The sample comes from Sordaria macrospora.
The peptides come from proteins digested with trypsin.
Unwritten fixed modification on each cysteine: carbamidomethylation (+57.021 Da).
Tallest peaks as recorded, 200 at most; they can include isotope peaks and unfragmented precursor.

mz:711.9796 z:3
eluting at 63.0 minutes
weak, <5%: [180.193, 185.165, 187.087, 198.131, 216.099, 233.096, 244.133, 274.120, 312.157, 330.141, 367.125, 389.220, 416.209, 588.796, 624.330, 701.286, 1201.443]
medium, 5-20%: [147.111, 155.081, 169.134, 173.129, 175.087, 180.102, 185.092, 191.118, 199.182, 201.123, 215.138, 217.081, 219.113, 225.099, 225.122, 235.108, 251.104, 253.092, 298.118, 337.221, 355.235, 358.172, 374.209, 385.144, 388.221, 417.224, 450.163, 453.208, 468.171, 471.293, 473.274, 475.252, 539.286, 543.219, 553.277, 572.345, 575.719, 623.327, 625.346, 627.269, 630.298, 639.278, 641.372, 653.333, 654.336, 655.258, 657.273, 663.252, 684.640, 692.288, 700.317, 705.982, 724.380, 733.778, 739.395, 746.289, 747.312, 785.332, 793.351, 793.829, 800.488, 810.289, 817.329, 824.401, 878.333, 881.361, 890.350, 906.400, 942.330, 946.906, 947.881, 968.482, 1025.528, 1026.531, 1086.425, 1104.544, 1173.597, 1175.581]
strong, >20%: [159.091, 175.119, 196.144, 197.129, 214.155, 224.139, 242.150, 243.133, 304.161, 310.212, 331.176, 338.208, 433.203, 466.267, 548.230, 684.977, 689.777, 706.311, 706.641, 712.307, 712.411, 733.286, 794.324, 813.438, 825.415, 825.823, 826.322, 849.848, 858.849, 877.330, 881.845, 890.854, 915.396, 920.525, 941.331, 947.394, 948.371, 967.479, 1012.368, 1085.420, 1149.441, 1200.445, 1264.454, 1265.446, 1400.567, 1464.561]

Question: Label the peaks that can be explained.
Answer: y1 (175.119) | y2 (304.161) | y3 (433.203) | y4 (548.230) | y5 (663.252) | y6 (810.289) | y7 (941.331) | y8 (1012.368) | y9 (1149.441) | y10 (1264.454) | y12 (1464.561) | y13(2+) (825.823) | y14(2+) (890.350) | b2 (242.150) | b3 (355.235) | y6-CH4SO (746.289) | y7-CH4SO (877.330) | y8-CH4SO (948.371) | y12-CH4SO (1400.567) | y13-CH4SO(2+) (793.829) | y14-NH3(2+) (881.845) | b2-H2O (224.139) | b2-NH3 (225.122) | b3-H2O (337.221) | b3-NH3 (338.208) | b4-H2O (466.267) | b5-NH3 (653.333) | b8-H2O (967.479) | b9-H2O (1104.544) | b10-H2O (1175.581) | b13-NH3(2+) (785.332) | a2 (214.155) | precursor-H2O(3+) (705.982) | precursor-NH3(3+) (706.311) | int SI-CO (173.129) | int SI (201.123) | int IE-CO (215.138) | int DH-CO (225.099) | int IE (243.133) | int DH (253.092) | int WS (274.120) | int SIDH (453.208) | immonium W (159.091) | b5-NH3 isotope (654.336) | precursor-NH3(3+) isotope (706.641) | y7-CH4SO isotope (878.333) | y7 isotope (942.330) | b8-H2O isotope (968.482)

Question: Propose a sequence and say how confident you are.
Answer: QLIEWSIDHAMM[Oxidation]DDEER
Estimated probability: 98%

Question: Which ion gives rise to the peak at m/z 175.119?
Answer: Assignment for m/z 175.119: y1, i.e. the last residue (R), charge 1+.

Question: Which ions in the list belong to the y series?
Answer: y1, y2, y3, y4, y5, y6, y7, y8, y9, y10, y12, y13 and y14.

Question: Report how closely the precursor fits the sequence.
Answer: Referenced to the computed m/z of 711.9787, the error is +1.2 ppm.